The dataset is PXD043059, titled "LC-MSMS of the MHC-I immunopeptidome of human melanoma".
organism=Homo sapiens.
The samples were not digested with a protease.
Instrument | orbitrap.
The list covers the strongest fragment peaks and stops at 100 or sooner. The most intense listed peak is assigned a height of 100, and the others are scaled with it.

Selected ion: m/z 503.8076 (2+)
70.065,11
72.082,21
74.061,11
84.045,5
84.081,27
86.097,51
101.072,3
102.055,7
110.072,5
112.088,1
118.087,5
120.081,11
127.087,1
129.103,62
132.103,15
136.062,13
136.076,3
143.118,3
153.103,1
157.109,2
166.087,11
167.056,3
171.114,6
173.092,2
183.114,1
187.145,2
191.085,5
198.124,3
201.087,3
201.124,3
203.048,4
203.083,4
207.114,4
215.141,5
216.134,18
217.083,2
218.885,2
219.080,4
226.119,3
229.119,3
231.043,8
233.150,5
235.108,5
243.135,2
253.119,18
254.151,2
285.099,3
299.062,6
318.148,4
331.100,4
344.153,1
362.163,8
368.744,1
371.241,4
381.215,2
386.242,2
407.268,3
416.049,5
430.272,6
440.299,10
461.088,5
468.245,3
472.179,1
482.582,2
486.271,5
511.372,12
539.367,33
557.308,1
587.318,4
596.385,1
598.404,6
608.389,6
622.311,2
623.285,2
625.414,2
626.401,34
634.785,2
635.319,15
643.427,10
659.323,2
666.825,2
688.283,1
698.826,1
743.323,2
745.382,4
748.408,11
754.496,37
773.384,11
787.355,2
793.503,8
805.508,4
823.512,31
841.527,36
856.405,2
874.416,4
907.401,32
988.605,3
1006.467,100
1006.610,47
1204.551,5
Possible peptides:
- RVAIVSKSF (confidence 99%)
Theoretical neutral mass: 1005.5971 Da | Backbone bonds with an ion: 5 of 8 | From protein: Insulin-degrading enzyme (IDE, P14735) | Location: 477-485 | Protein's organism: Homo sapiens | Measured neutral mass: 1005.601 Da | Residues the ladder does not order: R1-I4
Annotated peaks: immonium V at 72.082 | immonium K-17 at 84.081 | immonium L/I at 86.097 | immonium R-17 at 112.088 | immonium F at 120.081 | y1 at 166.087 | y2-18 at 235.108 | y2 at 253.119 | b7-18^2+ at 368.744 | y3 at 381.215 | b4 at 440.299 | y4 at 468.245 | a5 at 511.372 | b5 at 539.367 | a6 at 598.404 | b6-18 at 608.389 | b6 at 626.401 | b7 at 754.496 | b8-18 at 823.512 | b8 at 841.527 | precursor at 1006.610